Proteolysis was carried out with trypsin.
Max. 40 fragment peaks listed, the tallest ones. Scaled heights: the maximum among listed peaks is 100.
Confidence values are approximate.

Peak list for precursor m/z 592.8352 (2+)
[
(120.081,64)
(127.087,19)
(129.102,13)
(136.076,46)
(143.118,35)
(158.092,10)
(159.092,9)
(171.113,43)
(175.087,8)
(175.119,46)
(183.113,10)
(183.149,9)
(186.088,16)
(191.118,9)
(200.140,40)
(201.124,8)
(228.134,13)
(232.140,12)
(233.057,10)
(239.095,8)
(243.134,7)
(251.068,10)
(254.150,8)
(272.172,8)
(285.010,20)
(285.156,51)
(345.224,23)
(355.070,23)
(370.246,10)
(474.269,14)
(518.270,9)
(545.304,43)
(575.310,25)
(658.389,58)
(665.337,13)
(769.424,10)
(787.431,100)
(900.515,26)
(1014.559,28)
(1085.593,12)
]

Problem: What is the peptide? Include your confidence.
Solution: VANIELAELGR [99%]

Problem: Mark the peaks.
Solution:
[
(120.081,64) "?"
(127.087,19) "?"
(129.102,13) "?"
(136.076,46) "?"
(143.118,35) "a2"
(158.092,10) "y1-17"
(159.092,9) "?"
(171.113,43) "b2"
(175.087,8) "?"
(175.119,46) "y1"
(183.113,10) "?"
(183.149,9) "?"
(186.088,16) "int. AN"
(191.118,9) "?"
(200.140,40) "int. NI-28"
(201.124,8) "?"
(228.134,13) "int. NI"
(232.140,12) "y2"
(233.057,10) "?"
(239.095,8) "?"
(243.134,7) "int. IE"
(251.068,10) "?"
(254.150,8) "?"
(272.172,8) "?"
(285.010,20) "?"
(285.156,51) "b3"
(345.224,23) "y3"
(355.070,23) "?"
(370.246,10) "?"
(474.269,14) "y4"
(518.270,9) "?"
(545.304,43) "y5"
(575.310,25) "?"
(658.389,58) "y6"
(665.337,13) "?"
(769.424,10) "y7-18"
(787.431,100) "y7"
(900.515,26) "y8"
(1014.559,28) "y9"
(1085.593,12) "y10"
]

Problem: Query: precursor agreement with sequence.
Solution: The m/z should be 592.8353 in theory, so the error is -0.2 ppm.